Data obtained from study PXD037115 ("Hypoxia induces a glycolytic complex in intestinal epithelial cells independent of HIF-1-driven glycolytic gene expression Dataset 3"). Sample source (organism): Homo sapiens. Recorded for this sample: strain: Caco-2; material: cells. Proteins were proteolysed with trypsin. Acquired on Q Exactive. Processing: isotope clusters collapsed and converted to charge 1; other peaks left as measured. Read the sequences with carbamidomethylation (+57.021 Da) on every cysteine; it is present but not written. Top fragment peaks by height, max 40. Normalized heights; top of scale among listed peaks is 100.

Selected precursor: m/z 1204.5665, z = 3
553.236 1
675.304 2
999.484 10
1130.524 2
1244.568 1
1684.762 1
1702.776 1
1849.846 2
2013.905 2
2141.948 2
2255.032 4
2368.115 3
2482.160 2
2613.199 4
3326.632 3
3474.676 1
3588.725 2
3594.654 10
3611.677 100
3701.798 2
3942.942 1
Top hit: [Formyl]-ADAQQNKFNKDQQSAFYEILNMPNLNEEQR
Estimated confidence: very low
Not ruled out: ADAQQNK[Formyl]FNKDQQSAFYEILNMPNLNEEQR, very low; ADAQQNKFNK[Formyl]DQQSAFYEILNMPNLNEEQR, very low
Positional isomers that this scan does not fully resolve.
Precursor neutral mass: 3610.678 Da
Peak identities, taking the likeliest candidate: y5 (675.30), y8 (999.48), y9 (1130.52), y10 (1244.57), b15-H2O (1684.76), b15 (1702.78), b16 (1849.85), b18 (2141.95), b19 (2255.03), b20 (2368.12), b21 (2482.16), b22 (2613.20), precursor (3611.68)